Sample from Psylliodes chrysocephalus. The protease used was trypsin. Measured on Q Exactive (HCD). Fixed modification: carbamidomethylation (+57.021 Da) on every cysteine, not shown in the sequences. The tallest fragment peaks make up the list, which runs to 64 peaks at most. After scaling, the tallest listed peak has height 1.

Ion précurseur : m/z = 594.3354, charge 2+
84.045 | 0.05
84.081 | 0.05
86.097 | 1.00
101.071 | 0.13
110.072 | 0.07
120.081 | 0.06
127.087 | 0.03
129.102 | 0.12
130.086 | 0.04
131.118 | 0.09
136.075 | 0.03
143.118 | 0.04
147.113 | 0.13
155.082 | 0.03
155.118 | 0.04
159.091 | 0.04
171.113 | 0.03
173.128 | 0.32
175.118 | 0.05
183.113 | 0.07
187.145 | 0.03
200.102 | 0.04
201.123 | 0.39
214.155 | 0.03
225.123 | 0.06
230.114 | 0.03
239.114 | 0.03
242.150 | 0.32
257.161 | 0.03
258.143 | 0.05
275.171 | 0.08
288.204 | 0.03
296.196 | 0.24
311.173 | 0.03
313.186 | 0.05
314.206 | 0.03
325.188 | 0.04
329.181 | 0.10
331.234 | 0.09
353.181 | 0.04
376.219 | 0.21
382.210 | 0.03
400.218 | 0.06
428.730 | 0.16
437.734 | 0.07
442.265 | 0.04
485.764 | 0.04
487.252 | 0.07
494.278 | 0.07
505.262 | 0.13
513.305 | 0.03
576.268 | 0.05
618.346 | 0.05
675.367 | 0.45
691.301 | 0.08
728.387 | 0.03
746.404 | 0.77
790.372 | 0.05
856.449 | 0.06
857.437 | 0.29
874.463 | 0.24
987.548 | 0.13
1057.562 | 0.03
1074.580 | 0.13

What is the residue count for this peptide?
11 amino acid residues.

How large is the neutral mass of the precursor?
The neutral mass is 1186.656 Da, from (m/z − 1.00728) × 2.

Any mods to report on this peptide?
No modifications to list.

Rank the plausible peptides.
LSLQAGLETQK
Assignment confidence: 99%

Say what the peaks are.
| m/z | ion |
|---|---|
| 147.11 | y1 |
| 275.17 | y2 |
| 376.22 | y3 |
| 505.26 | y4 |
| 618.35 | y5 |
| 675.37 | y6 |
| 746.40 | y7 |
| 874.46 | y8 |
| 437.73 | y8²⁺ |
| 987.55 | y9 |
| 494.28 | y9²⁺ |
| 1074.58 | y10 |
| 201.12 | b2 |
| 314.21 | b3 |
| 442.27 | b4 |
| 513.31 | b5 |
| 129.10 | y1-H2O |
| 130.09 | y1-NH3 |
| 257.16 | y2-H2O |
| 258.14 | y2-NH3 |
| 487.25 | y4-H2O |
| 329.18 | y6-H2O²⁺ |
| 728.39 | y7-H2O |
| 856.45 | y8-H2O |
| 857.44 | y8-NH3 |
| 428.73 | y8-H2O²⁺ |
| 485.76 | y9-NH3²⁺ |
| 1057.56 | y10-NH3 |
| 183.11 | b2-H2O |
| 296.20 | b3-H2O |
| 173.13 | a2 |
| 143.12 | int(GL-CO) |
| 171.11 | int(GL) |
| 200.10 | int(QA) |
| 214.16 | int(LQ-CO) |
| 230.11 | int(TQ) |
| 242.15 | int(LQ) |
| 313.19 | int(LQA) |
| 400.22 | int(SLQA) |
| 84.05 | E-H2O immonium |
| 84.08 | K-NH3 immonium |
| 86.10 | L/I immonium |
| 101.07 | Q immonium |

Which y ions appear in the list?
y1, y2, y3, y4, y5, y6, y7, y8, y9 and y10.